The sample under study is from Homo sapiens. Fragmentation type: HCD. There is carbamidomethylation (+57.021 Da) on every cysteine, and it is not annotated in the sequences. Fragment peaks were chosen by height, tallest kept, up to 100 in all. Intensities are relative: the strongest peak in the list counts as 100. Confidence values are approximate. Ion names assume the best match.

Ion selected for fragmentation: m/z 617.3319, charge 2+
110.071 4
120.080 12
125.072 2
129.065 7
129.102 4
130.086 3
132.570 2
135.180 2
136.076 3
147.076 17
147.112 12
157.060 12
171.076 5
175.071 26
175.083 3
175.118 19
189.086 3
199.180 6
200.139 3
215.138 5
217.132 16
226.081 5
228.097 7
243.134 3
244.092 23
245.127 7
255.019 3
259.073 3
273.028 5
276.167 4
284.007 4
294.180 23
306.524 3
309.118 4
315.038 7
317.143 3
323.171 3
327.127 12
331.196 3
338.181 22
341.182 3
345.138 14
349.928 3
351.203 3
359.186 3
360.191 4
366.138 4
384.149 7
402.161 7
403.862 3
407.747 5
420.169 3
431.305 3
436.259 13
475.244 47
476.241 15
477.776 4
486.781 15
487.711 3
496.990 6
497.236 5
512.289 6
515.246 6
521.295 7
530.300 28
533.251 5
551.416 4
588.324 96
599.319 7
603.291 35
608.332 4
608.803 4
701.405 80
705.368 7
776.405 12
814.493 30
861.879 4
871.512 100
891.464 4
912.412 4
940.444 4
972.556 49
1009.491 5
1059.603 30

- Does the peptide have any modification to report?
  None to report.

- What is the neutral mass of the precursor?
  The neutral mass is 1232.649 Da, from (m/z − 1.00728) × 2.

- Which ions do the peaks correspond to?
  y1 +R 175.118
y2 +Y 338.181
y3 +H 475.244
y4 +I 588.324
y5 +I 701.405
y5^2+ 351.203
y6 +L 814.493
y6^2+ 407.747
y7 +G 871.512
y7^2+ 436.259
y8 +T 972.556
y8^2+ 486.781
y9 +S 1059.603
y9^2+ 530.300
b2 +SS 175.071
b5 +STG 420.169
b6 +L 533.251
y8-H2O^2+ 477.776
y9-H2O^2+ 521.295
b2-H2O 157.060
b3-H2O 244.092
b4-H2O 345.138
b5-H2O 402.161
b6-H2O 515.246
a2 147.076
precursor-H2O^2+ 608.332
int. ST-H2O 171.076
int. ST 189.086
imm H 110.071
imm Y 136.076

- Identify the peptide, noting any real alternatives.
  SSSTGLIIHYR (confidence 0.99)

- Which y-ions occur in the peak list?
  y1, y2, y3, y4, y5, y6, y7, y8 and y9.

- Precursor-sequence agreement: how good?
  The deviation from the calculated m/z of 617.3329 is -1.7 ppm.

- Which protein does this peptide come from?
  Zinc finger protein 227 (ZNF227, Q86WZ6), residues 334 to 344.

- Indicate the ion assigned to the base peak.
  You are looking at y7 at m/z 871.512, which corresponds to the last 7 residues (GLIIHYR), charge 1+.